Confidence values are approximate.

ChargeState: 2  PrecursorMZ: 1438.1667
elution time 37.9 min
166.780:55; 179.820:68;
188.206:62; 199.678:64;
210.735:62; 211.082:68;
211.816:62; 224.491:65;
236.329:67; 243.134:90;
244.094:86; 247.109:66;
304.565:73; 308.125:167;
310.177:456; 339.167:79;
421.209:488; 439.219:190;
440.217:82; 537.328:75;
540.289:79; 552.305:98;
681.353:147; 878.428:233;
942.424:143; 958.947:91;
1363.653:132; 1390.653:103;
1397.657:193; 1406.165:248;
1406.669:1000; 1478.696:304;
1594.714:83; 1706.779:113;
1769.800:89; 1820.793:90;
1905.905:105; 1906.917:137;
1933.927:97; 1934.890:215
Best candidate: LFSGYVVYDRYDNNNIM[Oxidation]NEIEYK
How sure: 0.90
Precursor error: +0.6 ppm; Matched intensity: 59%; Bond coverage: 9 of 22; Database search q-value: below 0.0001; Protein: Uncharacterized protein (Fjoh_2061, A5FI85); Location: 35-57; Neutral mass: 2874.319 Da
Explained peaks: {"243.134": "internal EI", "244.094": "internal NE", "308.125": "internal SGY", "310.177": "y2", "421.209": "y3-H2O", "439.219": "y3", "552.305": "y4", "681.353": "y5", "878.428": "y7-CH4SO", "942.424": "y7", "958.947": "b16-NH3^2+", "1363.653": "b11", "1397.657": "y11", "1406.165": "parent-CH4SO^2+", "1478.696": "b12", "1706.779": "b14", "1820.793": "b15", "1905.905": "a16", "1906.917": "a16 isotope", "1933.927": "b16"}

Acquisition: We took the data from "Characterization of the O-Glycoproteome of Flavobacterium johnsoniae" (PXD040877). The biological material was derived from Flavobacterium johnsoniae UW101. Sample details: strain: UW101; extract: SDS-PAGE gel bands, trypsin digest. Enzymatic digestion was performed using trypsin. Spectra were acquired on Orbitrap Fusion Lumos.